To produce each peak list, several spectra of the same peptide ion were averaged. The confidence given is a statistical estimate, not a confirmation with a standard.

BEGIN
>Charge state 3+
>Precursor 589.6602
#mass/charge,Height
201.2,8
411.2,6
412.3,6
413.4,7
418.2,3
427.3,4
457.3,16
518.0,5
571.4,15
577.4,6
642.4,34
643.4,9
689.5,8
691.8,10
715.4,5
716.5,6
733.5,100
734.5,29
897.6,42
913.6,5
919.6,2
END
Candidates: {"RLAAYTGHAIAAADLPR": "90%"}
Chemical formula: C78H127N25O22 | Share of listed intensity explained: 81% | Backbone bonds with an ion: 6 of 16
Peak labels:
* 571.4 = y5
* 642.4 = y6
* 897.6 = y9
* 518.0 = y10++
* 412.3 = b4
* 733.5 = b7
* 691.8 = b14++
* 715.4 = b7-H2O
* 716.5 = b7-NH3
* 913.6 = a9
* 643.4 = y6 isotope
* 734.5 = b7 isotope

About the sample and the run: This sample is of Zea mays origin. How were the ions fragmented? By HCD. MS2 resolution: low (0.5 m/z tolerance).